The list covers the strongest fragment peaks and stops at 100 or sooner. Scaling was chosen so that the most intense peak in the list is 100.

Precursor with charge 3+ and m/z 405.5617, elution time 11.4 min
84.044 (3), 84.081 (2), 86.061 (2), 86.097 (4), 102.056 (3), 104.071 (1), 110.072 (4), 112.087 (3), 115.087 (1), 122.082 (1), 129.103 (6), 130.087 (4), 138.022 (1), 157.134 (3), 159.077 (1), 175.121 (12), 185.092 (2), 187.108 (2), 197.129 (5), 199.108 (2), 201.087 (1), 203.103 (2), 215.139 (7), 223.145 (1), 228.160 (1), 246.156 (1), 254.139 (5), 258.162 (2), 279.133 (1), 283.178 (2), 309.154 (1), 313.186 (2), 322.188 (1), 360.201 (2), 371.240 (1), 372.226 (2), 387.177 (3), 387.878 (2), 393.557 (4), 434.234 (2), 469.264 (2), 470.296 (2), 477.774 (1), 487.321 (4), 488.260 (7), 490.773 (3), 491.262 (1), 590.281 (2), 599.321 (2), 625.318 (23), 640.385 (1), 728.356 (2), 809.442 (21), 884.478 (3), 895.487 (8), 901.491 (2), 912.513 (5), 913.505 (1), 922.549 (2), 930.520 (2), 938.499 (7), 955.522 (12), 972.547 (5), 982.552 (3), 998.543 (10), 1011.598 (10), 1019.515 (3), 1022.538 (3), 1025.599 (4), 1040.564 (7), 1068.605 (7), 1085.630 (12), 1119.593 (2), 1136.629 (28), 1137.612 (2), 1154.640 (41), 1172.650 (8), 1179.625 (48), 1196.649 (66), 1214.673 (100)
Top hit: ELAERERRR
Confidence: confident
Mods: none | Calculated monoisotopic mass: 1213.6640 Da | Mass error: -0.6 ppm | Matched intensity: 33% | Bonds covered: 5 of 8 | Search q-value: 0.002 | Order taken from the database: A3-R5
Peak identities:
* 175.121 = y(1)
* 487.321 = y(3)
* 972.547 = y(7)
* 1085.630 = y(8)
* 599.321 = b(5)
* 728.356 = b(6)
* 1040.564 = b(8)
* 470.296 = y(3)-NH3
* 884.478 = y(6)-NH3
* 955.522 = y(7)-NH3
* 477.774 = y(7)-H2O++
* 1068.605 = y(8)-NH3
* 1022.538 = b(8)-H2O
* 102.056 = a(1)
* 215.139 = a(2)
* 1214.673 = precursor
* 84.044 = imm(E-H2O)
* 86.097 = imm(L/I)
* 112.087 = imm(R-NH3)

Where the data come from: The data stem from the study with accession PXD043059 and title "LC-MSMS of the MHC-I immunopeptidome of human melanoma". Organism: Homo sapiens. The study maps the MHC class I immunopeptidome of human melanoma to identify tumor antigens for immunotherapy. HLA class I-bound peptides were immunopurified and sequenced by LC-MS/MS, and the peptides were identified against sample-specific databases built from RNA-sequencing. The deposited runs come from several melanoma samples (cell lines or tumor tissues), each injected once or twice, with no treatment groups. Sample conditions: extract: MHC class I immunoprecipitated peptides. No enzymatic digestion preceded the measurement of these peptides. For these measurements the instrument was orbitrap.